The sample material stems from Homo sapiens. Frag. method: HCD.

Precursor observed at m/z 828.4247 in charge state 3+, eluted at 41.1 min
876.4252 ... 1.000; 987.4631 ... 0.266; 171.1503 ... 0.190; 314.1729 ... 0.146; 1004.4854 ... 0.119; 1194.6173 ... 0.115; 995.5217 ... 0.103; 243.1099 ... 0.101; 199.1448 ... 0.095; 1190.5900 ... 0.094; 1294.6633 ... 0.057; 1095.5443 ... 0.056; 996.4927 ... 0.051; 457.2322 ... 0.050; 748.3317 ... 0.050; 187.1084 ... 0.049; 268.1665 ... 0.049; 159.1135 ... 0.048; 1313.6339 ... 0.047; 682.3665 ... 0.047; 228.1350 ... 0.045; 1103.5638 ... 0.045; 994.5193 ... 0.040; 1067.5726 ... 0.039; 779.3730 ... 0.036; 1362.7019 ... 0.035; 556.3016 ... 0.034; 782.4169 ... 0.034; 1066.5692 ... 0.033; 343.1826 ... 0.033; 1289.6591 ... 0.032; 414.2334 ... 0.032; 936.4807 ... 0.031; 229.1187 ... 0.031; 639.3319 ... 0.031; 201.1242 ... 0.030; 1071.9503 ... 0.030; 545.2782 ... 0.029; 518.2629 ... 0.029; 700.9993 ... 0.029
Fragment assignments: 159.1135 -> int VS-CO, 187.1084 -> int VS, 201.1242 -> int DL-CO, 228.1350 -> int QV, 229.1187 -> int DL, 314.1729 -> int LQ[Deamidated]A, 518.2629 -> y4, 779.3730 -> y6, 876.4252 -> y7, 987.4631 -> y8-NH3, 995.5217 -> b10, 1004.4854 -> y8, 1066.5692 -> b11, 1067.5726 -> b11 iso1, 1103.5638 -> y9, 1190.5900 -> y10, 1194.6173 -> b12, 1289.6591 -> y11, 1362.7019 -> b14-H2O
Putative peptide: VLGDLQ[Deamidated]AAPEAQVSVQPNFQQDK
Certainty: uncertain, 50%
Next best: VLGDLQAAPEAQ[Deamidated]VSVQPNFQQDK (outside chance, 20%); VLGDLQAAPEAQVSVQPNFQQDK picked at isotope +1 (outside chance, 20%)